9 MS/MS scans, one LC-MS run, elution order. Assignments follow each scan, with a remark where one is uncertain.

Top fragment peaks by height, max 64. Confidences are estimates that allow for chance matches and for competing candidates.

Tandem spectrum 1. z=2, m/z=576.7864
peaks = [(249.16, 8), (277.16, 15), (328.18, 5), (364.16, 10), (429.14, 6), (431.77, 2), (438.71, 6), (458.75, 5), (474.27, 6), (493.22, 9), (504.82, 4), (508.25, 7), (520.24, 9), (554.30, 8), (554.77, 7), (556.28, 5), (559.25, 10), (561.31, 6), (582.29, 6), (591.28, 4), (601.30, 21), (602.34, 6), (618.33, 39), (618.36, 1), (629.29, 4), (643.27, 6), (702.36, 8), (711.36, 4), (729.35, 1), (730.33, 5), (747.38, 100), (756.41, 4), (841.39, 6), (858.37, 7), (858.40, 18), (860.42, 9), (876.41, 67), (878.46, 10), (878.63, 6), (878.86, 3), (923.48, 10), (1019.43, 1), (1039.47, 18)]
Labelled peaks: 474.27 = y(3), 561.31 = y(4), 618.33 = y(5), 747.38 = y(6), 876.41 = y(7), 438.71 = y(7)^2, 1039.47 = y(8), 520.24 = y(8)^2, 277.16 = b(2), 601.30 = y(5)-NH3, 729.35 = y(6)-H2O, 858.40 = y(7)-H2O, 249.16 = a(2)
Suggested sequence: LYEEGSNK[+57.0215]R (prob. 0.70); else something else (prob. 0.30)
Precursor neutral mass: 1151.558 Da

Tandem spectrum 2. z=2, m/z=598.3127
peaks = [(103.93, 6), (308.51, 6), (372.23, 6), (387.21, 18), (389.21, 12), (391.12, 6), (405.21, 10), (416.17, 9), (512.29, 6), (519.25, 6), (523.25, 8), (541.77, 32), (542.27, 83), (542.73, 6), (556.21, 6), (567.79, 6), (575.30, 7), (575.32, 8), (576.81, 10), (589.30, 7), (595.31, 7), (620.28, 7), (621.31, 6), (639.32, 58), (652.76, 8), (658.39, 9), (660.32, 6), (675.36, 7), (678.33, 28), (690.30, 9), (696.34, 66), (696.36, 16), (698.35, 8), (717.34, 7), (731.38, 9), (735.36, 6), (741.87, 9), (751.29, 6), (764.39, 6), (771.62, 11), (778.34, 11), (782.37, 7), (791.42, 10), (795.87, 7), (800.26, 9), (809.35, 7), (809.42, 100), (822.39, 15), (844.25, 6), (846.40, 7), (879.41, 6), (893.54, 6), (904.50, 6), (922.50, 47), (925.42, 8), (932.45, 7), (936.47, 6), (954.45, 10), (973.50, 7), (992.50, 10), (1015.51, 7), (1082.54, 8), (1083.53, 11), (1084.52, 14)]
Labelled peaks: 542.27 = y(5), 639.32 = y(6), 696.34 = y(7), 809.42 = y(8), 922.50 = y(9), 1082.54 = y(10), 541.77 = y(10)^2, 387.21 = b(3), 992.50 = b(9), 621.31 = y(6)-H2O, 678.33 = y(7)-H2O, 791.42 = y(8)-H2O, 904.50 = y(9)-H2O
Suggested sequence: IC[+57.0215]LLGPH[+57.0215]GSGK (prob. 0.25); else IC[+57.0215]LLGPHGSGK[+57.0215] (prob. 0.25); else something else (prob. 0.50)
The doubt is over which residue is modified.
Precursor neutral mass: 1194.611 Da

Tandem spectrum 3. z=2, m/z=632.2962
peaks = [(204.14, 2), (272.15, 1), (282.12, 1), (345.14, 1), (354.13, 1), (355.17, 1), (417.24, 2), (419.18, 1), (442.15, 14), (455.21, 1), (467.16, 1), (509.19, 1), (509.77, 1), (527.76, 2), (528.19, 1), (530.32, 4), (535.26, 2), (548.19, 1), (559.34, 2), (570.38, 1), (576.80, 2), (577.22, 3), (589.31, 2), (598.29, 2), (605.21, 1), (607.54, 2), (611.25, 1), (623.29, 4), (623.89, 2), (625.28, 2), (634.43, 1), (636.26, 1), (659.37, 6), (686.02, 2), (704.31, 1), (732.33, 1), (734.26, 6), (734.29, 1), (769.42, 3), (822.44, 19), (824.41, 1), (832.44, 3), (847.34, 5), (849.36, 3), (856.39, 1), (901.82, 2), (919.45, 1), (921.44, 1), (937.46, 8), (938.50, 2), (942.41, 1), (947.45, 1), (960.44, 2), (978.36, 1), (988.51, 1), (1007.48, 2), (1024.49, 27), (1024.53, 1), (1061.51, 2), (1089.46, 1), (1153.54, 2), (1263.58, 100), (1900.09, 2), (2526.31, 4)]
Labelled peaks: 659.37 = y(5), 822.44 = y(6), 937.46 = y(7), 1024.49 = y(8), 442.15 = b(4), 605.21 = b(5), 734.26 = b(6), 847.34 = b(7), 960.44 = b(8), 1089.46 = b(9), 919.45 = y(7)-H2O, 1007.48 = y(8)-NH3, 942.41 = b(8)-H2O, 577.22 = a(5), 623.29 = precursor-H2O^2, 1263.58 = precursor
Suggested sequence: QE[-18.0106]SDYEILER (prob. 0.80); else something else (prob. 0.20)
Precursor neutral mass: 1262.578 Da

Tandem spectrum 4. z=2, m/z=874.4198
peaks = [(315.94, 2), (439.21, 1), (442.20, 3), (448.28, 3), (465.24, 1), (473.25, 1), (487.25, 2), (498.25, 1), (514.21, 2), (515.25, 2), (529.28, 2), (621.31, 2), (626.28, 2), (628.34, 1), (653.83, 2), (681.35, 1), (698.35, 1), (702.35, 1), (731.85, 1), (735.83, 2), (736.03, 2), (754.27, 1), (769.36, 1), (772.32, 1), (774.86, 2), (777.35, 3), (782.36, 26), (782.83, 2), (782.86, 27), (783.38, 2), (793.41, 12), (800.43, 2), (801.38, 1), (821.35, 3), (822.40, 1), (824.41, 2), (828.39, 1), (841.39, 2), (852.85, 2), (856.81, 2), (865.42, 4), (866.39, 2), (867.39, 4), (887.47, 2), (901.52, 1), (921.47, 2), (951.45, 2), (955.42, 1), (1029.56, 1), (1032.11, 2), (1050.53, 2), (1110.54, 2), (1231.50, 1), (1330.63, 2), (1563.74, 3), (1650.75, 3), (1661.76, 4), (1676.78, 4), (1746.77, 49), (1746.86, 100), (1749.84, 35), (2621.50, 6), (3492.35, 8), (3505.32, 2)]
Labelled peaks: nothing assigned
Suggested sequence: no confident match
Precursor neutral mass: 1746.825 Da

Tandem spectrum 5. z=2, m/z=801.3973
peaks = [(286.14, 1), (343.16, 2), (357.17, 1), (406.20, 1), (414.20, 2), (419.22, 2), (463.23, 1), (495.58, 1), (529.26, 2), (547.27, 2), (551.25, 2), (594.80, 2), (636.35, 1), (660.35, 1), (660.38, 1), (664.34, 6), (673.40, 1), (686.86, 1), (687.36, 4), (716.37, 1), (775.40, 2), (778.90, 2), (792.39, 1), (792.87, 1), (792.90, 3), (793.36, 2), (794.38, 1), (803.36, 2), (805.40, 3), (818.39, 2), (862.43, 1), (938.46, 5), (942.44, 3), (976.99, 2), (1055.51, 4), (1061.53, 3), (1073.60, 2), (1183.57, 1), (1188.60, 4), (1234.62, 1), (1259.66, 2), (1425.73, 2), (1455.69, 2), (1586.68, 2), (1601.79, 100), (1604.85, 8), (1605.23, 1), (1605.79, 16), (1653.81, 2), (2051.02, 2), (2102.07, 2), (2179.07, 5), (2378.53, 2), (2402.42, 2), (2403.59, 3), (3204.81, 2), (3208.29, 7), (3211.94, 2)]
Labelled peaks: 419.22 = y(4), 547.27 = y(5), 660.38 = y(6), 775.40 = y(7), 938.46 = y(8), 1188.60 = y(10), 594.80 = y(10)^2, 686.86 = y(12)^2, 343.16 = b(3), 414.20 = b(4), 551.25 = b(5), 664.34 = b(6), 942.44 = b(8), 1055.51 = b(9), 1183.57 = b(10), 1455.69 = b(13), 529.26 = y(5)-H2O, 636.35 = a(6), 792.39 = precursor-H2O^2, 792.87 = precursor-NH3^2, 1601.79 = precursor
Suggested sequence: [+57.0215]-GDIAHIYDIQTGNK (prob. 0.55); else GD[+57.0215]IAHIYDIQTGNK (prob. 0.15); else something else (prob. 0.30)
The doubt is over which residue is modified.
Precursor neutral mass: 1600.780 Da

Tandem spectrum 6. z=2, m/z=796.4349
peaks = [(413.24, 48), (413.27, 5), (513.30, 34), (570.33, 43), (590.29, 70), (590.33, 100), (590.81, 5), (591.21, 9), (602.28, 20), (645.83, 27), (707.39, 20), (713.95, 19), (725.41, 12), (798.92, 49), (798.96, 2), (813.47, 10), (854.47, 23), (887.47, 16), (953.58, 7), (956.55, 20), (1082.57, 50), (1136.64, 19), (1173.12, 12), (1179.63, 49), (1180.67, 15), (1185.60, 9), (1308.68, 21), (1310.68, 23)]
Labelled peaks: 570.33 = y(5), 707.39 = y(6), 854.47 = y(7), 1082.57 = y(9), 1179.63 = y(10), 590.33 = y(10)^2, 1308.68 = y(11), 413.24 = b(4), 645.83 = y(11)-H2O^2
Suggested sequence: GLLEPEVFHLNPAR (prob. 0.85); else something else (prob. 0.15)
Calculated mass: 1590.8518 Da; Organism: Mus musculus; Precursor neutral mass: 1590.855 Da; Stretches of unproven order: G1-L3, E6-V7, L10-R14

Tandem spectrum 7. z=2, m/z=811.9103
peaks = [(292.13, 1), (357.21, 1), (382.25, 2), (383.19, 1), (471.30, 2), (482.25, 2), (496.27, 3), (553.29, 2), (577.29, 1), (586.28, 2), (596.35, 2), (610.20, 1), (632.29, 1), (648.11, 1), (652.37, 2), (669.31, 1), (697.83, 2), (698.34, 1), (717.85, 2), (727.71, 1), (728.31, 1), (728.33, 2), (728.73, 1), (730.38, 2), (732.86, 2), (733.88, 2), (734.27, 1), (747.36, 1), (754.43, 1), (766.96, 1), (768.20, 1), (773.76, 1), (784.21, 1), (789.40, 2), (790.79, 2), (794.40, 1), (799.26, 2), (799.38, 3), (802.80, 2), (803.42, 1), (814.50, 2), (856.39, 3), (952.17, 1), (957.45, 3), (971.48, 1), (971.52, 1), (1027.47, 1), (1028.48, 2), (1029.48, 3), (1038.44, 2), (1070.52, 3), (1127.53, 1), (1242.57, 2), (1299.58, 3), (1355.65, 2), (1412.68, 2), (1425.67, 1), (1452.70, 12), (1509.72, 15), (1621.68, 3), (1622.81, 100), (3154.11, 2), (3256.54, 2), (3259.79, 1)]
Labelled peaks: 728.33 = y(5), 856.39 = y(6), 957.45 = y(7), 1028.48 = y(8), 1127.53 = y(9), 1242.57 = y(10), 1299.58 = y(11), 1412.68 = y(12), 1509.72 = y(13), 496.27 = b(5), 697.83 = y(12)-H2O^2, 698.34 = y(12)-NH3^2, 1622.81 = precursor, 1029.48 = y(8) 13C
Suggested sequence: LPIGDVATQYFAD[+57.0215]R (prob. 0.70); else something else (prob. 0.30)
Precursor neutral mass: 1621.806 Da

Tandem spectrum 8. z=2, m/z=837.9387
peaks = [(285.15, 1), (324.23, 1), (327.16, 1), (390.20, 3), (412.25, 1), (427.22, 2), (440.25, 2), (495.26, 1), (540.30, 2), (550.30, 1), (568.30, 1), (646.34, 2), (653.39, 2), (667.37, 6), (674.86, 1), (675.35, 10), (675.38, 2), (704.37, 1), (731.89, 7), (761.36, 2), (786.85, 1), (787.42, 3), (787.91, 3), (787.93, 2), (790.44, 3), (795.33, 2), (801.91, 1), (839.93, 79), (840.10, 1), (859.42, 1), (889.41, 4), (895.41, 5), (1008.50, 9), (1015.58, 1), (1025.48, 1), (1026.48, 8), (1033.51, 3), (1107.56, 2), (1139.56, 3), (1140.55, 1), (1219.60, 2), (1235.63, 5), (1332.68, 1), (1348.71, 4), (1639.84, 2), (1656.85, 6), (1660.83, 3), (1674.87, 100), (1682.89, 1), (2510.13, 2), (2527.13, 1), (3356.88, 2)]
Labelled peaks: 390.20 = y(3), 895.41 = y(7), 1008.50 = y(8), 1107.56 = y(9), 1235.63 = y(10), 1348.71 = y(11), 674.86 = y(11)^2, 787.42 = y(14)^2, 327.16 = b(4), 440.25 = b(5), 568.30 = b(6), 667.37 = b(7), 550.30 = b(6)-H2O, 412.25 = a(5), 1674.87 = precursor
Suggested sequence: TPAGLQVLNDYLAD[+57.0215]K (prob. 0.35); else something else (prob. 0.65)
Precursor neutral mass: 1673.863 Da

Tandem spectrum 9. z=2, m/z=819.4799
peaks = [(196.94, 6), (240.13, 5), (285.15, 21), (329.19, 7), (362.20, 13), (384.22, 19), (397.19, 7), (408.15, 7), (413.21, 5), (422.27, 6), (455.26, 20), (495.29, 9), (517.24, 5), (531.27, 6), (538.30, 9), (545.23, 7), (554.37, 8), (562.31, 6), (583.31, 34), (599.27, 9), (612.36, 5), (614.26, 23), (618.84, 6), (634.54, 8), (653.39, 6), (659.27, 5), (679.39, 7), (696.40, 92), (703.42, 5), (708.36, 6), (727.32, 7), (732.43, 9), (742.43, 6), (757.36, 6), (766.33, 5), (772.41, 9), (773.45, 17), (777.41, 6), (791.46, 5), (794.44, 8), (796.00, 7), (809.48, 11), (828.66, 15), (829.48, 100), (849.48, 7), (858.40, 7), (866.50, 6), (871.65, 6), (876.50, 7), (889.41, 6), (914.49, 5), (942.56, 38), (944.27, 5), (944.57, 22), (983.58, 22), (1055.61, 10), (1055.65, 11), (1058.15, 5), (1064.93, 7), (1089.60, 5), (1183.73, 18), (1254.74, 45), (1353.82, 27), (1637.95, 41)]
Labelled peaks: 362.20 = y(3), 562.31 = y(5), 829.48 = y(8), 942.56 = y(9), 1055.65 = y(10), 1183.73 = y(11), 1254.74 = y(12), 1353.82 = y(13), 285.15 = b(2), 384.22 = b(3), 455.26 = b(4), 583.31 = b(5), 696.40 = b(6), 809.48 = b(7), 866.50 = b(8), 732.43 = y(14)-H2O^2, 679.39 = b(6)-NH3, 791.46 = b(7)-H2O, 849.48 = b(8)-NH3, 1637.95 = precursor
Suggested sequence: [+57.0215]-VQVAQILGPLSITNK (prob. 0.70); else something else (prob. 0.30)
Precursor neutral mass: 1636.945 Da

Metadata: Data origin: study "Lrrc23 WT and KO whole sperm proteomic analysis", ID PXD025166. Taxonomy: Mus musculus. Experimental condition: material: sperm; genotype: wild type; extract: urea lysate, trypsin digest. The proteins underwent trypsin digestion. Acquisition instrument: timsTOF Pro.